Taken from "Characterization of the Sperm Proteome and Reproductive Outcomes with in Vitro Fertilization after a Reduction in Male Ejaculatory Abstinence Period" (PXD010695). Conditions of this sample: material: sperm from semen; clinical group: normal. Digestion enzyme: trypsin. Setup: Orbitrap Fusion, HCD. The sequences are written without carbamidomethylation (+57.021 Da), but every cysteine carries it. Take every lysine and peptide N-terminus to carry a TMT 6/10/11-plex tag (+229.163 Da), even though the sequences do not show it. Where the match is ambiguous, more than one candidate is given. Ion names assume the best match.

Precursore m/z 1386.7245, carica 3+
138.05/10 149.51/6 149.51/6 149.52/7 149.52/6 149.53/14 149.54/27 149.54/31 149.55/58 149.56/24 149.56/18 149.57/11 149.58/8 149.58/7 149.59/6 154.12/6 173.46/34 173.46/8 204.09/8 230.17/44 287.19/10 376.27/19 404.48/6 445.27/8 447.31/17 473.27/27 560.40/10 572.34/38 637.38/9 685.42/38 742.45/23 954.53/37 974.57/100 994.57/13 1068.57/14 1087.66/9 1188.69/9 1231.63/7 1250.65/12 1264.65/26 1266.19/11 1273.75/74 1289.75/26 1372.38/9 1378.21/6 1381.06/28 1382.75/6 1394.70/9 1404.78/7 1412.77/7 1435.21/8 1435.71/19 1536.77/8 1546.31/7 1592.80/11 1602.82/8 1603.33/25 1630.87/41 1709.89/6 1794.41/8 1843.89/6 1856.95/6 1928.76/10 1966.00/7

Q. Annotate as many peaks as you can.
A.
376.27: y1 +K
447.31: y2 +A
560.40: y3 +L
974.57: y7
1087.66: y8 +I
1188.69: y9 +T
1289.75: y10 +T
1404.78: y11 +D
1630.87: y13 +PE
994.57: y14²⁺ +K
1382.75: y21²⁺
1602.82: y24²⁺ +NYY
287.19: b1 +G
473.27: b2 +W
572.34: b3 +V
685.42: b4 +L
742.45: b5 +G
954.53: b7 +PN[Deamidated]
1068.57: b8 +N
1231.63: b9 +Y
1394.70: b10 +Y
1264.65: b18²⁺
1435.21: b21²⁺ +PED
1592.80: b24²⁺ +TTI
445.27: a2
1381.06: prec-NH3³⁺
230.17: whole tag
1435.71: b21²⁺+i
1603.33: y24²⁺+i

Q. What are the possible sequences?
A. {"GWVLGPN[Deamidated]NYYSFASQQQKPEDTTIPSTELAK": "98%"}

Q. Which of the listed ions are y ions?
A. y1, y2, y3, y7, y8, y9, y10, y11, y13, y14, y21 and y24.

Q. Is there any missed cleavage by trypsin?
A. It has none.